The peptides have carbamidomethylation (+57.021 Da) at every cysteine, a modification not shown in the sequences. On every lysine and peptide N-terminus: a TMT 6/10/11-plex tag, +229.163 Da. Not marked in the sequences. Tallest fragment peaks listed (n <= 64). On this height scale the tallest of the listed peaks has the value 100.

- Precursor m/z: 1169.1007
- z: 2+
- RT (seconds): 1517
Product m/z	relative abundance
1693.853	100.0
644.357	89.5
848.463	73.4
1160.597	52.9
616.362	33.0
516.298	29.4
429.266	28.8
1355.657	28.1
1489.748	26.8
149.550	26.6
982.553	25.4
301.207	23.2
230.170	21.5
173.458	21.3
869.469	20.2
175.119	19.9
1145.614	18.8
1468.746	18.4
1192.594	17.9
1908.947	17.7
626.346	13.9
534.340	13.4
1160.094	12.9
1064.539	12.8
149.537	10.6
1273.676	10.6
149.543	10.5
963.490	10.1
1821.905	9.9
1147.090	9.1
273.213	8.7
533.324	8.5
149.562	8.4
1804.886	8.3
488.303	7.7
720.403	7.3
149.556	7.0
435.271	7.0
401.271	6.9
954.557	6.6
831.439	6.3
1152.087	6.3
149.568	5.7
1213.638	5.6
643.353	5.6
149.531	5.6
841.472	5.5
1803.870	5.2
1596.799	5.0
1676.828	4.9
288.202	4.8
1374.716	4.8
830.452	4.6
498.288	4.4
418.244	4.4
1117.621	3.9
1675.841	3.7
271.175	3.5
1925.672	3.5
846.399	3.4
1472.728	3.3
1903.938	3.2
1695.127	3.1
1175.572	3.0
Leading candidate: AQSQPQLYQTDQGEVFLR (99%)
Elemental formula: C100[13C]4H162N27[15N]O33
Precursor error: -4.1 ppm
Neutral mass: 2336.187 Da
Peak annotations:
175.119	y1
288.202	y2
435.271	y3
534.340	y4
720.403	y6
848.463	y7
963.490	y8
1064.539	y9
1192.594	y10
1355.657	y11
1468.746	y12
1596.799	y13
1693.853	y14
1821.905	y15
1908.947	y16
301.207	b1
429.266	b2
516.298	b3
644.357	b4
869.469	b6
982.553	b7
1145.614	b8
1273.676	b9
1374.716	b10
1489.748	b11
1803.870	b14
271.175	y2-NH3
418.244	y3-NH3
830.452	y7-H2O
831.439	y7-NH3
1175.572	y10-NH3
1675.841	y14-H2O
1676.828	y14-NH3
1804.886	y15-NH3
498.288	b3-H2O
626.346	b4-H2O
1472.728	b11-NH3
273.213	a1
401.271	a2
488.303	a3
616.362	a4
841.472	a6
954.557	a7
1117.621	a8
1160.094	p-H2O 2+
1160.597	p-NH3 2+
230.170	whole tag

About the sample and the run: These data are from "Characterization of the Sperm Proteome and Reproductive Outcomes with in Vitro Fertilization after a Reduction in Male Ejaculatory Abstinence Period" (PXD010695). Taxonomy: Homo sapiens. Recorded for this sample: material: sperm from semen; clinical group: normal. Enzymatic digestion was performed using trypsin. The fragmentation method was HCD, and the measurements were made on Orbitrap Fusion.